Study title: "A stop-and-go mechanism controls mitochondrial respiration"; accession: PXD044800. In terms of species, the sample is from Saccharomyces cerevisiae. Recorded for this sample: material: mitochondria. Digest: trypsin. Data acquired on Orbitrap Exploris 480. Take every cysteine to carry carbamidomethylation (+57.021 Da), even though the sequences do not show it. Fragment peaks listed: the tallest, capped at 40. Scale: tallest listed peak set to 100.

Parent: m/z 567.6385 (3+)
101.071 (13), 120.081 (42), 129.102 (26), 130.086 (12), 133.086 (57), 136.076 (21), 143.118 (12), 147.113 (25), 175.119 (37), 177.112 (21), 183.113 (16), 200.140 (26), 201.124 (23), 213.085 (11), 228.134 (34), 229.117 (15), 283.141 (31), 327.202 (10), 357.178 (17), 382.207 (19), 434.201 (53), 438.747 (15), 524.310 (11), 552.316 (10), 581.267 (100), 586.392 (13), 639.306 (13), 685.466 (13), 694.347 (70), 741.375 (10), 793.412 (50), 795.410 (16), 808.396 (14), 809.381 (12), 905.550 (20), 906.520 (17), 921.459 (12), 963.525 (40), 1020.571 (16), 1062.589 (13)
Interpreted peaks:
imm Q 101.071
imm F 120.081
y1 175.119
a2 200.140
b2 228.134
int(PGQ) 283.141
b3 357.178
int(PGQV) 382.207
y4 434.201
int(PGQVGI) 552.316
y5 581.267
b6 639.306
y6 694.347
y7 793.412
b8 795.410
y8 906.520
y9 963.525
y10 1062.589
Sequences that fit:
  NLEPGQVGIVLFGSDR: high
Mods: none | Formula: C75H121N21O24 | Calculated mass: 1699.8893 Da | Explained intensity: 61% | Cleavages seen: 10 of 15 | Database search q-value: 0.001 | Source protein: ATP synthase subunit alpha, mitochondrial (ATP1, P07251) | Precursor neutral mass: 1699.894 Da | Stretches of unproven order: N1-L2, P4-Q6, G13-D15